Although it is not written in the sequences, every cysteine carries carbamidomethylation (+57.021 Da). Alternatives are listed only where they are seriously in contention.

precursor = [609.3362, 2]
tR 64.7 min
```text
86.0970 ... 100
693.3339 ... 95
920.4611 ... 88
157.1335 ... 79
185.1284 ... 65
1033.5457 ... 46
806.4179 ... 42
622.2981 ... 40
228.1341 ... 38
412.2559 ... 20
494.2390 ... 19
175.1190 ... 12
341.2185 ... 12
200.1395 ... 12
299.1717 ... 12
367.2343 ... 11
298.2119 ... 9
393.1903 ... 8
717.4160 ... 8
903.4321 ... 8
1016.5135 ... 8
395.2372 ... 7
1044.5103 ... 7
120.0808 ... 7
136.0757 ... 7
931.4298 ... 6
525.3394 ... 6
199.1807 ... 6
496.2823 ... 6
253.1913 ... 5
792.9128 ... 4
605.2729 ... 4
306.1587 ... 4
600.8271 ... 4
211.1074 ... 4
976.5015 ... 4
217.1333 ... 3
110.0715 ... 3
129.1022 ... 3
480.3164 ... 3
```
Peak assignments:
m/z 175.1190: y1
m/z 306.1587: y2
m/z 393.1903: y3
m/z 494.2390: y4
m/z 622.2981: y5
m/z 693.3339: y6
m/z 806.4179: y7
m/z 920.4611: y8
m/z 1033.5457: y9
m/z 185.1284: b2
m/z 298.2119: b3
m/z 412.2559: b4
m/z 525.3394: b5
m/z 605.2729: y5-NH3
m/z 903.4321: y8-NH3
m/z 1016.5135: y9-NH3
m/z 157.1335: a2
m/z 600.8271: parent-NH3²⁺
m/z 200.1395: int. IN-CO
m/z 228.1341: int. IN
m/z 299.1717: int. NLA
m/z 341.2185: int. IIN
m/z 86.0970: imm L/I
Candidate sequences: {"AIINLAQTSMR": 0.99}
Mods: none
Formula: C51H92N16O16S
Calculated monoisotopic mass: 1216.6598 Da
Matched intensity: 89%
Backbone bonds with an ion: 9 of 10
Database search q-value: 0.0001
Observed mass: 1216.658 Da
Order taken from the database: A1-I2

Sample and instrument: Organism(s): Methylocystis hydrogenophila. Conditions of this sample: strain: SC2; material: cells. Digested with trypsin. Acquisition instrument: Q Exactive.